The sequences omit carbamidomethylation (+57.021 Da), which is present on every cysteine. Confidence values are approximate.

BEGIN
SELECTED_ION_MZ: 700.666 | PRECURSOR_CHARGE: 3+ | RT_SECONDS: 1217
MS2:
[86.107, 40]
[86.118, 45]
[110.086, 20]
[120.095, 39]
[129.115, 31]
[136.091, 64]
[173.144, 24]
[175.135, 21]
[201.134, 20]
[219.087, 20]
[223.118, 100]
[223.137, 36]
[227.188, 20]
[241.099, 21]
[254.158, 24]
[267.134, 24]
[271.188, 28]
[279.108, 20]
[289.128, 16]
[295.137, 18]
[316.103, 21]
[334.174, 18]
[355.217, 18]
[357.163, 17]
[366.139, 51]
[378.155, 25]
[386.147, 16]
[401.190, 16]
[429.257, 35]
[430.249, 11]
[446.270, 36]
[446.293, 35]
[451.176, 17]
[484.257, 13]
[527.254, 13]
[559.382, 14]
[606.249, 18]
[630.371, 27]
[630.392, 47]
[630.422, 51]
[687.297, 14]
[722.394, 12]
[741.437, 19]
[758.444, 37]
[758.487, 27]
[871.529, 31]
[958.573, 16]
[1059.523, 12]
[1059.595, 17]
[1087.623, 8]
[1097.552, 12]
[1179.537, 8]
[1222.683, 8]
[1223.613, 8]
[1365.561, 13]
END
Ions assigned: 446.270 (y4), 630.392 (y6), 758.444 (y7), 871.529 (y8), 958.573 (y9), 1059.595 (y10), 1222.683 (y11), 366.139 (b3), 136.091 (y2-NH3²⁺), 429.257 (y4-NH3), 741.437 (y7-NH3), 129.115 (R immonium)
Peptide: SYDMSYMYTSLQAISAIR (prob. 0.90)
PTMs: none; Observed mass: 2098.976 Da

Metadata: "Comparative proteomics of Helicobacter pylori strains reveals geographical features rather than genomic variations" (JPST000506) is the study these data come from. Proteins were digested with trypsin.